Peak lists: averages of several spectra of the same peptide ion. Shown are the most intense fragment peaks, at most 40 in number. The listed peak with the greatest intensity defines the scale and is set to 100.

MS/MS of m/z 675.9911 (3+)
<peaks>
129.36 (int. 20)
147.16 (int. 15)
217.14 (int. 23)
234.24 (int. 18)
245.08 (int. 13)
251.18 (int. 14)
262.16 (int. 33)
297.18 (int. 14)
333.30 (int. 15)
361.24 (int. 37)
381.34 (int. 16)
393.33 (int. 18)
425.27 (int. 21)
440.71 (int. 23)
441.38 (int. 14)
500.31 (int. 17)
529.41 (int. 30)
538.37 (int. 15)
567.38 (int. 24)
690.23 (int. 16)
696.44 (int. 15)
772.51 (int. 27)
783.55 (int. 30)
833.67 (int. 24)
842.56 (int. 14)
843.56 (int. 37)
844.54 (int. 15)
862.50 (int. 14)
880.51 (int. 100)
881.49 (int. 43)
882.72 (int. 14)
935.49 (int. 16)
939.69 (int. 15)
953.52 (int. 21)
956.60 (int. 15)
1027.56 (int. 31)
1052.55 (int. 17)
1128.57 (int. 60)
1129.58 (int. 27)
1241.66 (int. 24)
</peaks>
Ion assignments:
  147.16 y1+
  217.14 y2-NH3+
  234.24 y2+
  245.08 b2-NH3+
  262.16 b2+
  333.30 a3+
  361.24 b3+
  381.34 y3+
  393.33 b7++
  440.71 y8++ or b8-H2O++
  500.31 b9++
  567.38 y5+
  690.23 y12++
  696.44 y6+
  783.55 y7+
  833.67 y15++
  862.50 y8-H2O+
  880.51 y8+
  881.49 y8+ iso1
  1027.56 y9+
  1128.57 y10+
  1129.58 y10+ iso1
  1241.66 y11+
Peptide candidates:
* M[+15.9949]NVSSLHITFPSEGEFSK (high)
Elemental formula: C89H136N22O30S
Theoretical neutral mass: 2024.9513 Da
Explained intensity: 67%

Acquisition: The sample was sourced from Zea mays. The experiment used HCD for fragmentation. The fragment scans are low resolution (about ±0.5 m/z).